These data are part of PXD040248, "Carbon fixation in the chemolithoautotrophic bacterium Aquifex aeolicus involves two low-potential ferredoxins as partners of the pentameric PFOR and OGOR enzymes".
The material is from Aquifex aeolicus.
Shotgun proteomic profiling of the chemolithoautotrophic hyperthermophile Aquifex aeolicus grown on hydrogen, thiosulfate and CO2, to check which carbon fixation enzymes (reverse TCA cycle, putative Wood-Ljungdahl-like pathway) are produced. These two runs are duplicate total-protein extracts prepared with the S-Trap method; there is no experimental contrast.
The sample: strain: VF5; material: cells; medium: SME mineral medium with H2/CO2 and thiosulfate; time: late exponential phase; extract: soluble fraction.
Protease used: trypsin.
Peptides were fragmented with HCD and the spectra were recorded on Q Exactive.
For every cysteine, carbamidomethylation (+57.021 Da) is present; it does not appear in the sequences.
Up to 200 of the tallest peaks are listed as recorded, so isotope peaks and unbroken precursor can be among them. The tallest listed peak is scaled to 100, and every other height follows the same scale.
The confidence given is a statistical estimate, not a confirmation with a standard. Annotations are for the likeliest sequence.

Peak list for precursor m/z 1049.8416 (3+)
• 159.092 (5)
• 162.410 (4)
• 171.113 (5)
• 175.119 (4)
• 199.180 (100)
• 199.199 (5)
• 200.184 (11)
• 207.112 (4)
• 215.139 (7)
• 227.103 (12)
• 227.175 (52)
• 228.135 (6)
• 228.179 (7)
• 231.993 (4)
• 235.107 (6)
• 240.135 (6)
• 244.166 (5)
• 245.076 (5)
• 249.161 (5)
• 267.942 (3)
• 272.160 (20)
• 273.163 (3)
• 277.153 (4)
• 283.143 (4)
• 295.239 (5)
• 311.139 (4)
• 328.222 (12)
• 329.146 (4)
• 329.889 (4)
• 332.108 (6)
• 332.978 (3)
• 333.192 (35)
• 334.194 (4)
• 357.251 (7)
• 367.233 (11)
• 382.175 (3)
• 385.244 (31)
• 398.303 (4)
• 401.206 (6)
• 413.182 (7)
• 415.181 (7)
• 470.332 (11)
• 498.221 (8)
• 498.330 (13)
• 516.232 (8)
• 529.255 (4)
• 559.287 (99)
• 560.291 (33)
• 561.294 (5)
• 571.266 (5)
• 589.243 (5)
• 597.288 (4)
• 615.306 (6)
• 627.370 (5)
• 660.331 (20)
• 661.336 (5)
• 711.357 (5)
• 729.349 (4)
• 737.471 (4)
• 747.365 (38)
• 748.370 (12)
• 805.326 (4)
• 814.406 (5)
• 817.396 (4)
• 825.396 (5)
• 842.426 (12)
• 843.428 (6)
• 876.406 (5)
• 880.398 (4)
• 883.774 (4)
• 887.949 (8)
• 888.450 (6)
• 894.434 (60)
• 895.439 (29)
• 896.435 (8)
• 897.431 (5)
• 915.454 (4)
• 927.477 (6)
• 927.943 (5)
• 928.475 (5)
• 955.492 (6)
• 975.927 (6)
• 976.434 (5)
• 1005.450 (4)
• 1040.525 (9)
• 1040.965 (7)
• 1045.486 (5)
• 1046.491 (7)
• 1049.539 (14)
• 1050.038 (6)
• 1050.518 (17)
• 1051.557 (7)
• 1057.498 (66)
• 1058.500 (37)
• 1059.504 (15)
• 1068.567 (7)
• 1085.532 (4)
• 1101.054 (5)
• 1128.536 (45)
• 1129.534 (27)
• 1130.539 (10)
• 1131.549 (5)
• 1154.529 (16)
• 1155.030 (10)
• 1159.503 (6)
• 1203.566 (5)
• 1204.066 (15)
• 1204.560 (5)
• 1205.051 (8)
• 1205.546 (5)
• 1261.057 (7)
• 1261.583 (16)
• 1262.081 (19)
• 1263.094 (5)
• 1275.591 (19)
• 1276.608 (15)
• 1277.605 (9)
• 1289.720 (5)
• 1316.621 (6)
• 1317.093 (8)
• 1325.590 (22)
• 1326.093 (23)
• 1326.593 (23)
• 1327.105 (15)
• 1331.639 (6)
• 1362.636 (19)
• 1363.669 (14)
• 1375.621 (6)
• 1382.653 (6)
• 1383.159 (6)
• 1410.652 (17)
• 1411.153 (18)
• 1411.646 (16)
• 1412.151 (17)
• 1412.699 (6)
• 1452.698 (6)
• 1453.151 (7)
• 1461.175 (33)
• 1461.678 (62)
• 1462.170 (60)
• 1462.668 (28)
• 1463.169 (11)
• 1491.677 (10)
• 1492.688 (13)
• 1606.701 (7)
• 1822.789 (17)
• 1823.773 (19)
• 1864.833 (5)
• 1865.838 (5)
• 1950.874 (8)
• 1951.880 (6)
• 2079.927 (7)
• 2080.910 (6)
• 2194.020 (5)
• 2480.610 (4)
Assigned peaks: immonium W = 159.092, internal GI = 171.113, a2 = 199.180, a2 iso1 = 200.184, internal SF-CO = 207.112, internal IT = 215.139, internal PE = 227.103, b2 = 227.175, internal NI = 228.135, b2 iso1 = 228.179, internal SF = 235.107, internal ED = 245.076, internal ITG = 272.160, internal ITG iso1 = 273.163, internal YF-CO = 283.143, internal YF = 311.139, b3 = 328.222, internal DVN = 329.146, internal SED = 332.108, y2 = 333.192, y2 iso1 = 334.194, a4 = 357.251, b4-H2O = 367.233, internal FAY = 382.175, b4 = 385.244, internal TGIE = 401.206, internal PEW = 413.182, internal GIED = 415.181, a5 = 470.332, b5 = 498.330, y8++ = 529.255, y4 = 559.287, y4 iso1 = 560.291, y4 iso2 = 561.294, b6 = 627.370, y5 = 660.331, y5 iso1 = 661.336, y6-H2O = 729.349, y6 = 747.365, y6 iso1 = 748.370, y7 = 894.434, y7 iso1 = 895.439, y7 iso2 = 896.435, y7 iso3 = 897.431, b17-H2O++ = 927.943, y16++ = 975.927, y16++ iso1 = 976.434, b10-NH3 = 1051.557, y8 = 1057.498, y8 iso1 = 1058.500, y8 iso2 = 1059.504, y9 = 1128.536, y9 iso1 = 1129.534, y9 iso2 = 1130.539, y9 iso3 = 1131.549, y20++ = 1203.566, y21++ = 1261.057, y10 = 1275.591, y22-NH3++ = 1317.093, y22++ = 1325.590, y22++ iso1 = 1326.093, y22++ iso2 = 1326.593, y22++ iso3 = 1327.105, y11 = 1362.636, y24++ = 1410.652, y24++ iso1 = 1411.153, y24++ iso2 = 1411.646, y24++ iso3 = 1412.151, y25++ = 1461.175, y25++ iso1 = 1461.678, y25++ iso2 = 1462.170, y25++ iso3 = 1462.668, y12 = 1491.677, b26-NH3++ = 1492.688, y13 = 1606.701, y15 = 1822.789, y16 = 1950.874, y16 iso1 = 1951.880, y17 = 2079.927
Proposed peptide: LITGIEDVNIEKSEDESFAYFSTPEWK
Probability: 0.99
Modifications: none | Chemical formula: C143H211N31O49 | Precursor error: +1.8 ppm | Source protein: Beta sliding clamp (dnaN, O67725) | Location: 200-226 | Taxon: Aquifex aeolicus | Observed mass: 3146.503 Da | Order taken from the database: V8-I10, S13-E14, P24-E25, W26-K27